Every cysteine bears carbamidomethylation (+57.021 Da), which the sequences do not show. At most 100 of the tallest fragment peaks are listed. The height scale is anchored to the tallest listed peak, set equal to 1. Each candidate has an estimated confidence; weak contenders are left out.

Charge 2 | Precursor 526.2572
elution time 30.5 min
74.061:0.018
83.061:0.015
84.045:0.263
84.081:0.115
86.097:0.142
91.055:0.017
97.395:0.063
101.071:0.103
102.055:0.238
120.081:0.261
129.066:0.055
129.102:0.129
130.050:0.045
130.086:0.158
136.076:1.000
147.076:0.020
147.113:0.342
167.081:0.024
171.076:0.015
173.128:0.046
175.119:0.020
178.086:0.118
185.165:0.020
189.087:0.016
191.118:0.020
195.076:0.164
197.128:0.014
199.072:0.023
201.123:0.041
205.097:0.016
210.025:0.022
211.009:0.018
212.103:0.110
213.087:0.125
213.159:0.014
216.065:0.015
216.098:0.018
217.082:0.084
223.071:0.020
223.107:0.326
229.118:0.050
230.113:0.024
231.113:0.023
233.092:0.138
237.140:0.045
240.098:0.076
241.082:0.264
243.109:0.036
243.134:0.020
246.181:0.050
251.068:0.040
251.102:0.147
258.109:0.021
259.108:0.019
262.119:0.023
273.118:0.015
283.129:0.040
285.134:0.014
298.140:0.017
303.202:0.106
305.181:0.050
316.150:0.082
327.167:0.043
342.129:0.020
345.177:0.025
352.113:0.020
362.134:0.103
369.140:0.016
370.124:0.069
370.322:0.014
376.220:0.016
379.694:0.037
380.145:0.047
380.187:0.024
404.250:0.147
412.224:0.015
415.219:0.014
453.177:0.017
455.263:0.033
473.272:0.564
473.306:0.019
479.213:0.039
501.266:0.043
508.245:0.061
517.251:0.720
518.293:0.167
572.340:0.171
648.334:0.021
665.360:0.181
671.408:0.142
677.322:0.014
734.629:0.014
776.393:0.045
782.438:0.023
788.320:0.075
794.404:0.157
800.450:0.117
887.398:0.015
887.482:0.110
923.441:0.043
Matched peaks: 147.113 is y1, 246.181 is y2, 303.202 is y3, 404.250 is y4, 518.293 is y5, 665.360 is y6, 794.404 is y7, 923.441 is y8, 258.109 is b2, 129.102 is y1-H2O, 130.086 is y1-NH3, 501.266 is y5-NH3, 648.334 is y6-NH3, 776.393 is y7-H2O, 240.098 is b2-H2O, 241.082 is b2-NH3, 369.140 is b3-H2O, 370.124 is b3-NH3, 788.320 is b7-H2O, 101.071 is a1, 230.113 is a2, 517.251 is precursor-H2O^2, 273.118 is NTG internal, 74.061 is immonium T, 84.045 is immonium E-H2O, 84.081 is immonium K-NH3, 102.055 is immonium E, 120.081 is immonium F
Potential peptides:
- QEEFNTGVK | 99%
Chemical formula: C45H70N12O17 | Calculated mass: 1050.4982 Da | Matched intensity: 43% | Backbone bonds with an ion: 8 of 8 | Taxon: Porites lobata | Stretches of unproven order: none
Likely also present: YSEVVPAGTK (2+), giving 251.102 is b2, 305.181 is y3, 376.220 is y4, 380.145 is b3, 473.272 is y5, 479.213 is b4, 572.340 is y6, 671.408 is y7, 800.450 is y8, 887.482 is y9

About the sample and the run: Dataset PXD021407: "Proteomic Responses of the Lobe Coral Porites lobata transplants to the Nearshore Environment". Taxon: Porites lobata. Conditions of this sample: material: coral fragment; extract: host S9 post-mitochondrial protein fraction, tryptic digest. Proteolysis was carried out with trypsin. MS instrument: Q Exactive | fragmentation: HCD.